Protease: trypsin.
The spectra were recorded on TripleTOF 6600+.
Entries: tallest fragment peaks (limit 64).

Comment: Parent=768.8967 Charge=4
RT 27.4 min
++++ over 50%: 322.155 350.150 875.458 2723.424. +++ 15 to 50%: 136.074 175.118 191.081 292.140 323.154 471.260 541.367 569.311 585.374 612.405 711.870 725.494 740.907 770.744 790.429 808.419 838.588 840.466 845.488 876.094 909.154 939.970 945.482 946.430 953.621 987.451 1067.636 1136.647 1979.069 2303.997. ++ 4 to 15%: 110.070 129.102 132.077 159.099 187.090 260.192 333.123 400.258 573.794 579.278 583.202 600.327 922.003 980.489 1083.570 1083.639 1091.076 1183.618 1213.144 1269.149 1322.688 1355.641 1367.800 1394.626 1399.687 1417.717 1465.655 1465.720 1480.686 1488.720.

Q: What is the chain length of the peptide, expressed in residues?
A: It has 27 residues.

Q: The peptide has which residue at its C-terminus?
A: R (arginine).

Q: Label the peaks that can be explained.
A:
175.118 y1
585.374 y5
845.488 y7
740.907 y14++
790.429 y15++
1979.069 y18
1091.076 y20++
770.744 y21+++
808.419 y22+++
1269.149 y23++
875.458 y24+++
2723.424 y25
350.150 b2
1394.626 b11
322.155 a2
292.140 GPH internal
110.070 imm H
136.074 imm Y

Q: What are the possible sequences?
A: YWVSNLETTHYVVGSSIGPHPYPTLVR
Confidence in the match: 99%
Other possibilities: none close

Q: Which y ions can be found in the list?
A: y1, y5, y7, y14, y15, y18, y20, y21, y22, y23, y24 and y25.

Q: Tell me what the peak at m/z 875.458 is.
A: The annotation at m/z 875.458 is y24+++, which stands for the last 24 residues (SNLETTHYVVGSSIGPHPYPTLVR), charge 3+.

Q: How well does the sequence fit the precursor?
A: Taking 768.8949 as the calculated m/z, the error equals +2.3 ppm.

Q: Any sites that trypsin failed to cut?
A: Zero.